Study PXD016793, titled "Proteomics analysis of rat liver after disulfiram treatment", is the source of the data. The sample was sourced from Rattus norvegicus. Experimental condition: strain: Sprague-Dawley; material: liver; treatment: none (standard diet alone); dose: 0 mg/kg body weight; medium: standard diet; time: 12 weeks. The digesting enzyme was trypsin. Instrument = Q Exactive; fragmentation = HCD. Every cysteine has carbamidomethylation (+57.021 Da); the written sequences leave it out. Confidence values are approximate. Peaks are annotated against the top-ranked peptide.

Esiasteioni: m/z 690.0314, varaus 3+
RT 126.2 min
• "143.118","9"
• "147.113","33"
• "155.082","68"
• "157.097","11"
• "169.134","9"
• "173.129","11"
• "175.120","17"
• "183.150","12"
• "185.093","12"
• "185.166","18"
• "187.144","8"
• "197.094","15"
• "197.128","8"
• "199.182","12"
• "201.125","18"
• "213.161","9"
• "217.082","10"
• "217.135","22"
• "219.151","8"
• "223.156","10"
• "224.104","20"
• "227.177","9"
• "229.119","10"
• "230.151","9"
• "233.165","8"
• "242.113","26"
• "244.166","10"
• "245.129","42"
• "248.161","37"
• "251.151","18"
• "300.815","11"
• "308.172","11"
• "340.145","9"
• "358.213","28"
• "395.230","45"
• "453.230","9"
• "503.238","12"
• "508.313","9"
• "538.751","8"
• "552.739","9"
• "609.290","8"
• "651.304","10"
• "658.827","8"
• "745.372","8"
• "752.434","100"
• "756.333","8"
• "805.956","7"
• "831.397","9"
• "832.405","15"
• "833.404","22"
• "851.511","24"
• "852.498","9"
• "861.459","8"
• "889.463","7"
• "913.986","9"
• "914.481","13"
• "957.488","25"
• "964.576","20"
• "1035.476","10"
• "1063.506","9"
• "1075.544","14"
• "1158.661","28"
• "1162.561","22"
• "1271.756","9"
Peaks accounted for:
y1 +K	147.113
y2 +T	248.161
y3 +F	395.230
y4 +I	508.313
y6 +PF	752.434
y7 +V	851.511
y8 +L	964.576
y10 +GH	1158.661
y11 +L	1271.756
y14++ +AMH	805.956
y16++ +SE	913.986
y17++ +S	957.488
b2 +GP	155.082
b3 +S	242.113
b11++	552.739
b12++ +L	609.290
b13++ +V	658.827
y2-H2O	230.151
y15-H2O++	861.459
b3-H2O	224.104
int(PS-CO)	157.097
int(VP-CO)	169.134
int(PS)	185.093
int(LV-CO)	185.166
int(VP)	197.128
int(LV)	213.161
int(SE)	217.082
int(PF-CO)	217.135
int(HL-CO)	223.156
int(PF)	245.129
int(HL)	251.151
int(HLG)	308.172
int(AMH)	340.145
int(PFI)	358.213
int(AMHL)	453.230
y16++ iso1	914.481
Top candidate: GPSSEAMHLGHLVPFIFTK - 0.99
PTMs: none; Formula: C96H146N24O25S; Calculated monoisotopic mass: 2067.0612 Da; Backbone bonds with an ion: 12 of 18; Precursor neutral mass: 2067.072 Da